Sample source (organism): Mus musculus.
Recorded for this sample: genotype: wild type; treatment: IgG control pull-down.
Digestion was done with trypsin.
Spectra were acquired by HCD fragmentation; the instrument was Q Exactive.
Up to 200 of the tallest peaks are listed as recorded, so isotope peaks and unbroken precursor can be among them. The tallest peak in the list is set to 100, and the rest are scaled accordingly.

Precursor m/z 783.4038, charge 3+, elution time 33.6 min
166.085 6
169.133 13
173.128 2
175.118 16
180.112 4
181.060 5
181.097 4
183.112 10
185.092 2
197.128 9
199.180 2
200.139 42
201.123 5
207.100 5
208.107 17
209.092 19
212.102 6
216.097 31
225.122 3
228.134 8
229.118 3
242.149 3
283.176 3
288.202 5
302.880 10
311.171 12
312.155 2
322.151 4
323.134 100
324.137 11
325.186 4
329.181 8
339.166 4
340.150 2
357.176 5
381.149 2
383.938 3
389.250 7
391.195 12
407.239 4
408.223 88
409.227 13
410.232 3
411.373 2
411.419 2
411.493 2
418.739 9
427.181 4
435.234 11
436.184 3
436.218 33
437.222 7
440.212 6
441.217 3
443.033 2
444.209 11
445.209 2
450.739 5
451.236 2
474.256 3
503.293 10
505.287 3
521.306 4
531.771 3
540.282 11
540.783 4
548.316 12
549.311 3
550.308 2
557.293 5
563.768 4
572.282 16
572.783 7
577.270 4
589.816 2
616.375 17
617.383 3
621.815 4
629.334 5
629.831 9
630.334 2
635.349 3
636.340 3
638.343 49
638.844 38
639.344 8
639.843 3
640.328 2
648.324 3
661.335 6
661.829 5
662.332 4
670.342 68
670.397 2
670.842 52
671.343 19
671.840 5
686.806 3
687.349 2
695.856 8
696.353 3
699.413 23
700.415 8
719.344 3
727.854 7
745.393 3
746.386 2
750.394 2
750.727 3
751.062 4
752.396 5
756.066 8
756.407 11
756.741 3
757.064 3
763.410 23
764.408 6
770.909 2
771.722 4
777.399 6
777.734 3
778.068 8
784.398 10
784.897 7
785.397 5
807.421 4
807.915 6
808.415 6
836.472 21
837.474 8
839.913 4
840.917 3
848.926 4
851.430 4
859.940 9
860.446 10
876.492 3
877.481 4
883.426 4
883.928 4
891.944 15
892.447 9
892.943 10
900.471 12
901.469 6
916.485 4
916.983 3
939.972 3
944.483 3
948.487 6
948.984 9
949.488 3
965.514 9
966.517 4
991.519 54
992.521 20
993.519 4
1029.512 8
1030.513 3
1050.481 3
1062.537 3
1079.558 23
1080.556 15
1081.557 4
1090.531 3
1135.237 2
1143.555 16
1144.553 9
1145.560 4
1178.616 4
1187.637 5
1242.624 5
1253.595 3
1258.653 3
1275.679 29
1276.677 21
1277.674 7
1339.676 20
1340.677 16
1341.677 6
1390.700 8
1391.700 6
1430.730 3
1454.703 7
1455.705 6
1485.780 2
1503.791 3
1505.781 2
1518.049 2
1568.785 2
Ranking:
1) QPNIISQLDPVNEHM(+15.99)LNTIR, probability 0.99
Modified residues: oxidation on M15
Monoisotopic mass: 2347.1954 Da
Intensity explained: 77%
Bonds covered: 14 of 19
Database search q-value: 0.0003
Species: Mus musculus
Peaks accounted for: 169.133 is PV-CO internal | 173.128 is IS-CO internal | 175.118 is y(1) | 183.112 is IS-H2O internal | 197.128 is PV internal | 200.139 is NI-CO internal | 201.123 is IS internal | 208.107 is b(2)-H2O | 209.092 is b(2)-NH3 | 212.102 is PN internal | 216.097 is SQ internal | 228.134 is NI internal | 229.118 is LD internal | 242.149 is QL internal | 288.202 is y(2) | 311.171 is PVN internal | 312.155 is DPV internal | 322.151 is b(3)-H2O | 323.134 is b(3)-NH3 | 324.137 is b(3)-NH3 M+1 | 325.186 is PNI internal | 329.181 is ISQ internal | 357.176 is QLD internal | 381.149 is NEH internal | 389.250 is y(3) | 418.739 is y(7)-CH4SO 2+ | 435.234 is b(4)-H2O | 436.218 is b(4)-NH3 | 437.222 is b(4)-NH3 M+1 | 440.212 is PVNE internal | 441.217 is PVNE internal M+1 | 444.209 is SQLD internal | 445.209 is SQLD internal M+1 | 450.739 is y(7) 2+ | 503.293 is y(4) | 540.282 is y(9)-CH4SO 2+ | 540.783 is y(9)-CH4SO 2+ M+1 | 548.316 is b(5)-H2O | 563.768 is y(9)-NH3 2+ | 572.282 is y(9) 2+ | 572.783 is y(9) 2+ M+1 | 577.270 is PVNEH internal | 589.816 is y(10)-CH4SO 2+ | 616.375 is y(5) | 617.383 is y(5) M+1 | 621.815 is y(10) 2+ | 635.349 is b(6)-H2O | 636.340 is b(6)-NH3 | 638.343 is y(11)-CH4SO 2+ | 638.844 is y(11)-CH4SO 2+ M+1 | 639.344 is y(11)-CH4SO 2+ M+2 | 639.843 is y(11)-CH4SO 2+ M+3 | 661.335 is y(11)-H2O 2+ | 670.342 is y(11) 2+ | 670.842 is y(11) 2+ M+1 | 671.343 is y(11) 2+ M+2 | 671.840 is y(11) 2+ M+3 | 695.856 is y(12)-CH4SO 2+ | 696.353 is y(12)-CH4SO 2+ M+1 | 699.413 is y(6)-CH4SO | 700.415 is y(6)-CH4SO M+1 | 719.344 is y(12)-NH3 2+ | 727.854 is y(12) 2+ | 746.386 is y(6)-NH3 | 763.410 is y(6) | 764.408 is y(6) M+1 | 777.399 is prec-H2O 3+ | 777.734 is prec-H2O 3+ M+1 | 836.472 is y(7)-CH4SO | 837.474 is y(7)-CH4SO M+1 | 839.913 is y(14)-NH3 2+ | 859.940 is y(15)-CH4SO 2+ | 860.446 is y(15)-CH4SO 2+ M+1 | 876.492 is b(8)-H2O | 877.481 is b(8)-NH3 | 883.426 is y(15)-NH3 2+ | 883.928 is y(15)-NH3 2+ M+1 | 891.944 is y(15) 2+ | 892.447 is y(15) 2+ M+1 | 892.943 is y(15) 2+ M+2 | 900.471 is y(7) | 901.469 is y(7) M+1 | 916.485 is y(16)-CH4SO 2+ | 916.983 is y(16)-CH4SO 2+ M+1 | 939.972 is y(16)-NH3 2+ | 948.487 is y(16) 2+ | 948.984 is y(16) 2+ M+1 | 949.488 is y(16) 2+ M+2 | 965.514 is y(8)-CH4SO | 966.517 is y(8)-CH4SO M+1 | 991.519 is b(9)-H2O | 992.521 is b(9)-H2O M+1 | 993.519 is b(9)-H2O M+2 | 1029.512 is y(8) | 1030.513 is y(8) M+1 | 1079.558 is y(9)-CH4SO | 1080.556 is y(9)-CH4SO M+1 | 1081.557 is y(9)-CH4SO M+2 | 1143.555 is y(9) | 1144.553 is y(9) M+1 | 1145.560 is y(9) M+2 | 1187.637 is b(11)-H2O | 1242.624 is y(10) | 1275.679 is y(11)-CH4SO | 1276.677 is y(11)-CH4SO M+1 | 1277.674 is y(11)-CH4SO M+2 | 1339.676 is y(11) | 1340.677 is y(11) M+1 | 1341.677 is y(11) M+2 | 1390.700 is y(12)-CH4SO | 1391.700 is y(12)-CH4SO M+1 | 1430.730 is b(13)-H2O | 1454.703 is y(12) | 1455.705 is y(12) M+1 | 1503.791 is y(13)-CH4SO